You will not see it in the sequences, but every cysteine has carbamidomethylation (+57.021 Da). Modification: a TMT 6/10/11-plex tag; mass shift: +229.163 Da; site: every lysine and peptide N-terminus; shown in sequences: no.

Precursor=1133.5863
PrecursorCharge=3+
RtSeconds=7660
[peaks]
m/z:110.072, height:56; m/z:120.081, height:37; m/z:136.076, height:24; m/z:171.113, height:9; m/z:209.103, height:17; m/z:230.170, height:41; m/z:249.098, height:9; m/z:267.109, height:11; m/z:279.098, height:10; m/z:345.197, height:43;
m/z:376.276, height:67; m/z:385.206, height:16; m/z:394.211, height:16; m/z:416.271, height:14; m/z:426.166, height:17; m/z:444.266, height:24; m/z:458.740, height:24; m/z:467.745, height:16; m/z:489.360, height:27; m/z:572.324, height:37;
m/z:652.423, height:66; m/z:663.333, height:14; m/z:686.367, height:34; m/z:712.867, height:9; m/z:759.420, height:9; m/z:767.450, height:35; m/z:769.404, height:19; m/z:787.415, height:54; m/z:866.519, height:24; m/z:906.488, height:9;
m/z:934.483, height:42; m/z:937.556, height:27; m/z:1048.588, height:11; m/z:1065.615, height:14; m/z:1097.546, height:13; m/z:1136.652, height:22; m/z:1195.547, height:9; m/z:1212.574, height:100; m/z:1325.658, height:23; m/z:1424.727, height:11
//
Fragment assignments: y(1) +K 376.276, y(2) +I 489.360, y(3) +Y 652.423, y(4) +D 767.450, y(5) +V 866.519, y(6) +A 937.556, y(7) +Q 1065.615, y(8) +A 1136.652, b(1) +D 345.197, b(2) +V 444.266, b(3) +Q 572.324, b(4) +N 686.367, b(5) +T 787.415, b(6) +F 934.483, b(7) +Y 1097.546, b(8) +D 1212.574, b(9) +I 1325.658, b(10) +V 1424.727, y(7)-NH3 1048.588, b(5)-H2O 769.404, b(8)-NH3 1195.547, a(2) 416.271, a(5) 759.420, a(6) 906.488, int. VA 171.113, int. HA 209.103, int. EH-H2O 249.098, int. EH 267.109, int. YD 279.098, int. FYD 426.166, H immonium 110.072, F immonium 120.081, Y immonium 136.076, intact tag 230.170
Candidates, best first:
#1 DVQNTFYDIVAELGAMEHAQAVDYIK [very high, 99%]
Calculated monoisotopic mass: 3397.7270 Da; Precursor mass error: +3.0 ppm; Explained intensity: 91%; Cleavages seen: 18 of 25; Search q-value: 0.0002; Protein's organism: Homo sapiens; Observed mass: 3397.737 Da; Order not fixed by the main ion series: A11-H18

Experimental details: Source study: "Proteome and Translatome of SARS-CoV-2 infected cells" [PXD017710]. Sample origin: Homo sapiens. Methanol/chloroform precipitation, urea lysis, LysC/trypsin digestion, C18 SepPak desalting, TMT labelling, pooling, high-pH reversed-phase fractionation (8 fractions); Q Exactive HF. Conditions of this sample: run type: fraction series; material: cells; fraction: 5. Digestion: trypsin. Instrument used: Q Exactive HF. Fragmentation used: HCD.